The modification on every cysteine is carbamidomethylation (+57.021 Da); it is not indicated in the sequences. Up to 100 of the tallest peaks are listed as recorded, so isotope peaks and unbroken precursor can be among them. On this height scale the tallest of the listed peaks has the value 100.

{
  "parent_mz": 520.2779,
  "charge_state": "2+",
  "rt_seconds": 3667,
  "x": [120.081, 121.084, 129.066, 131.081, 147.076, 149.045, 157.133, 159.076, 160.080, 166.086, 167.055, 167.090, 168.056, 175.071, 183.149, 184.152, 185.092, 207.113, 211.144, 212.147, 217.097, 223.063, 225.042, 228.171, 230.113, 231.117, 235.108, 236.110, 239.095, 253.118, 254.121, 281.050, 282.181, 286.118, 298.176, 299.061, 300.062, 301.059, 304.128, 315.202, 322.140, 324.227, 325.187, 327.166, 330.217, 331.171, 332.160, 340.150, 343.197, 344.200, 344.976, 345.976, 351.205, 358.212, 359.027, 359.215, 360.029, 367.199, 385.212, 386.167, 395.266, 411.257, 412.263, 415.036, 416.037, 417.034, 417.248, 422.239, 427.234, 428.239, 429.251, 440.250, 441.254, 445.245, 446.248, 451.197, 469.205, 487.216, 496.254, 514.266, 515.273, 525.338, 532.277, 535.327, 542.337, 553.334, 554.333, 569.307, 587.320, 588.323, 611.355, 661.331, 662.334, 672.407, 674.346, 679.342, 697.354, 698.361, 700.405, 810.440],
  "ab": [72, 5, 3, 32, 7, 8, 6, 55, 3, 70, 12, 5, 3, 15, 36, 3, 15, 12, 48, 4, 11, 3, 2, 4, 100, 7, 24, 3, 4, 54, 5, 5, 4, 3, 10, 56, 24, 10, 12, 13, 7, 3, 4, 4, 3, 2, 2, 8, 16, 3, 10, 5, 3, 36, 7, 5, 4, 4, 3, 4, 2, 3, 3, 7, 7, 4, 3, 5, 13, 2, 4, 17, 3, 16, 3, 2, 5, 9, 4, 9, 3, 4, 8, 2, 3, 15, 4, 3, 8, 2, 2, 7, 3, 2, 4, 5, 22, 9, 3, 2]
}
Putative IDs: {"SAALPIFSSF": "99%"}
Theoretical neutral mass: 1038.5386 Da
Precursor error: +2.5 ppm
Source protein: Ribosomal L1 domain-containing protein 1 (RSL1D1, O76021)
Position in protein: 258-267
Protein's organism: Homo sapiens
Observed mass: 1038.541 Da
Order not fixed by the main ion series: S1-A2
Fragment annotation: F immonium at 120.081; F immonium 13C at 121.084; a2 at 131.081; SS-CO internal at 147.076; b2 at 159.076; b2 13C at 160.080; y1 at 166.086; y1 13C at 167.090; SS internal at 175.071; LP-CO internal at 183.149; LP-CO internal 13C at 184.152; LP internal at 211.144; LP internal 13C at 212.147; b3 at 230.113; b3 13C at 231.117; y2-H2O at 235.108; y2-H2O 13C at 236.110; y2 at 253.118; y2 13C at 254.121; ALP internal at 282.181; a4 at 315.202; y3-H2O at 322.140; LPI internal at 324.227; b4-H2O at 325.187; y3 at 340.150; b4 at 343.197; b4 13C at 344.200; PIF internal at 358.212; PIF internal 13C at 359.215; ALPI internal at 395.266; b5-H2O at 422.239; b5 at 440.250; b5 13C at 441.254; PIFS internal at 445.245; PIFS internal 13C at 446.248; y4-H2O at 469.205; y4 at 487.216; a6 at 525.338; PIFSS internal at 532.277; b6-H2O at 535.327; b6 at 553.334; b6 13C at 554.333; a7 at 672.407; y6-H2O at 679.342; y6 at 697.354; y6 13C at 698.361; b7 at 700.405; y7 at 810.440

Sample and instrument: Sample species: Homo sapiens. Fragmentation = HCD.